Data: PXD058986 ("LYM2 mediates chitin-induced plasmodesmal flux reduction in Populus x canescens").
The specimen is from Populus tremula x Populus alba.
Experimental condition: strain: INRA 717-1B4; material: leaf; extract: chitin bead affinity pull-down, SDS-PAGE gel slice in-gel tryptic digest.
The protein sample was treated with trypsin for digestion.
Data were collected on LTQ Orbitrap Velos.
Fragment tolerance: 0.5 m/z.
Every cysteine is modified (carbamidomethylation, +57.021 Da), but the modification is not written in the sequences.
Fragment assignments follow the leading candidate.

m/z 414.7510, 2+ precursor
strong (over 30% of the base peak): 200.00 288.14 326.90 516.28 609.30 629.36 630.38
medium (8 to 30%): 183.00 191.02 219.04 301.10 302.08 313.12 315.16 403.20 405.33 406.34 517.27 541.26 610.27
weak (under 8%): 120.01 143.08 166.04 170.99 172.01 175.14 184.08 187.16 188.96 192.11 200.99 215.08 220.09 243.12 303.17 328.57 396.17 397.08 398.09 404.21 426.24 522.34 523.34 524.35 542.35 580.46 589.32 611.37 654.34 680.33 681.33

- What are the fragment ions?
  629.36 y5, 200.00 b2, 516.28 y4, 630.38 y5 13C, 288.14 y2, 313.12 b3, 315.16 y5^2+, 541.26 b5, 183.00 b2-17, 403.20 y3, 517.27 y4 13C, 542.35 b5 13C, 426.24 b4, 404.21 y3 13C, 175.14 y1, 654.34 b6

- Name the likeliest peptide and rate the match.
  1) AQLLDIR [very high]

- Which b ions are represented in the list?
  b2, b3, b4, b5 and b6.

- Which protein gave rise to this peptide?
  Uncharacterized protein (POPTR_002G169100v4, A0ACC0TEV5, Populus trichocarpa), residues 154 to 160; the same sequence is also encoded elsewhere (other genes: 10).

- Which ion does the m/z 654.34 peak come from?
  m/z 654.34 is due to b6, that is, the first 6 residues (AQLLDI), charge 1+.

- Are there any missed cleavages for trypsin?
  It has none.